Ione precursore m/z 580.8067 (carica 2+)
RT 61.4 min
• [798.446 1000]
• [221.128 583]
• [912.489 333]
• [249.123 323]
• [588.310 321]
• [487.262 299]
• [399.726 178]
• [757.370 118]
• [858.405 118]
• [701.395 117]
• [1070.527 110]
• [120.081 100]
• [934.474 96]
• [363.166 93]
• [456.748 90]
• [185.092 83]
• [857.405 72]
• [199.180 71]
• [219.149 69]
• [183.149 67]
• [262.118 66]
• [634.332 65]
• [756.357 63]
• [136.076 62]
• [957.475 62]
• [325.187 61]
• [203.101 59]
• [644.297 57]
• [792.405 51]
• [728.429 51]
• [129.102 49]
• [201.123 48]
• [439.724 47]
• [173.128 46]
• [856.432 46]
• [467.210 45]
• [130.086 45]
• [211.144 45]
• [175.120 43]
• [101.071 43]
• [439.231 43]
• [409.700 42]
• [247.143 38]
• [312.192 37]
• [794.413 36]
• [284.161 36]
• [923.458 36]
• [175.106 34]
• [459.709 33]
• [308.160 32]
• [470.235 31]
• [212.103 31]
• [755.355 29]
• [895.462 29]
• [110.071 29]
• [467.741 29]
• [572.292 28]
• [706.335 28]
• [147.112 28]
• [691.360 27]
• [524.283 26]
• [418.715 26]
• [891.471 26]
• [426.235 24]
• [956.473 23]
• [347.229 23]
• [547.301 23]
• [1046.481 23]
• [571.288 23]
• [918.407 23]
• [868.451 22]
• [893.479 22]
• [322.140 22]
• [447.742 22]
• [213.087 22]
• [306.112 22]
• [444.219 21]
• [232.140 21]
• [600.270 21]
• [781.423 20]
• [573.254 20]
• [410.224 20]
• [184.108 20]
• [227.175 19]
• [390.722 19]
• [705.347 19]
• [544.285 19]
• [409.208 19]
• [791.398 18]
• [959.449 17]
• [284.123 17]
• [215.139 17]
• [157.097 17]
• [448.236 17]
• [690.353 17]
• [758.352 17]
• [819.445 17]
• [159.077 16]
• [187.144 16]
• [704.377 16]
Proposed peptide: TFNPITPSQR
Confidence: high
Other possibilities: -
Modified residues: none; Explained intensity: 62%; Backbone bonds with an ion: 6 of 9; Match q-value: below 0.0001; Measured neutral mass: 1159.599 Da; Order not fixed by the main ion series: T1-F2, P7-Q9
Peaks accounted for:
101.071: imm. Q
120.081: imm. F
157.097: int(PS-CO)
175.120: y1
183.149: int(PI-CO)
184.108: int(NP-CO)
185.092: int(PS)
187.144: int(IT-CO)
211.144: int(PI)
212.103: int(NP)
215.139: int(IT)
221.128: a2
249.123: b2
262.118: int(FN)
312.192: int(PIT)
325.187: int(NPI)
363.166: b3
390.722: y7-H2O++
399.726: y7++
426.235: int(NPIT)
447.742: y8-H2O++
448.236: y8-NH3++
456.748: y8++
470.235: y4-NH3
487.262: y4
571.288: y5-NH3
572.292: precursor-NH3++
588.310: y5
701.395: y6
781.423: y7-NH3
798.446: y7
895.462: y8-NH3
912.489: y8

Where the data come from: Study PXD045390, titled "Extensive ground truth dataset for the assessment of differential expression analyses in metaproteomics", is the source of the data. Digestion was done with trypsin. Tandem mass spectra were obtained on Orbitrap Exploris 480 by means of HCD fragmentation.